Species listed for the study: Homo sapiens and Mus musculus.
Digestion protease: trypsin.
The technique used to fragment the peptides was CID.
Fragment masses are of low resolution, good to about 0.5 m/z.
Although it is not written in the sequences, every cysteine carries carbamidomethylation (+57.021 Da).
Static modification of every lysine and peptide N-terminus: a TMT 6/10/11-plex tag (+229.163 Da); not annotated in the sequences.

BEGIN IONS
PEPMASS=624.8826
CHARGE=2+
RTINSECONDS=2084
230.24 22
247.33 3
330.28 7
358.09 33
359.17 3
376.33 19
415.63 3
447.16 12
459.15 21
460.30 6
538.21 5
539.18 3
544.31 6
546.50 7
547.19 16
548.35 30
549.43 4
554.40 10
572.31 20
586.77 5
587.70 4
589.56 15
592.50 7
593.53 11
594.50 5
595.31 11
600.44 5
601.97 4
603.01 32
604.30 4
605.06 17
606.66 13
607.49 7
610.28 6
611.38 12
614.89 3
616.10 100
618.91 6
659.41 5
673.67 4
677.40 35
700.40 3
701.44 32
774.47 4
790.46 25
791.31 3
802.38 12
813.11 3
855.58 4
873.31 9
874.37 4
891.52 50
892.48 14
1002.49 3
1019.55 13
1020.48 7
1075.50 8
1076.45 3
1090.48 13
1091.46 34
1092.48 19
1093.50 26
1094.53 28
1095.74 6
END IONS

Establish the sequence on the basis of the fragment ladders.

From precursor m/z 624.8826 and charge 2+, the neutral mass comes to 1247.751 Da.

Reading the y ions from the C-terminus, with water plus a proton (19.018) as the start:
y1 376.33: +357.31 = K(+229.16)
y2 447.16: +70.83 = A
y3 548.35: +101.19 = T
y4 677.40: +129.05 = E
y5 790.46: +113.06 = L/I
y6 891.52: +101.06 = T
Spacing between the final y ion and MH+: 357.24 = Q with the terminal +229.16

b series from the N-terminal end, starting value H+ (1.007):
b1 358.09: +357.08 = Q with the terminal +229.16
b2 459.15: +101.06 = T
b3 572.31: +113.16 = L/I
b4 701.44: +129.13 = E
b5 802.38: +100.94 = T
How far from the last b ion to MH+ minus water? 428.37 = maybe A + K(+229.16); order not shown

Match: QTIETAK, calculated mass 1247.749 Da. Caveat: nothing in these steps tells L from I.

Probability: 0.99
Peak labels: b1 = 358.09 | y1 = 376.33 | y2 = 447.16 | b2 = 459.15 | b2 M+1 = 460.30 | a3 = 544.31 | y3 = 548.35 | y3 M+1 = 549.43 | b3-H2O = 554.40 | b3 = 572.31 | parent-H2O^2 = 616.10 | y4-H2O = 659.41 | y4 = 677.40 | b4 = 701.44 | a5 = 774.47 | y5 = 790.46 | y5 M+1 = 791.31 | b5 = 802.38 | b6-H2O = 855.58 | y6 = 891.52 | y6 M+1 = 892.48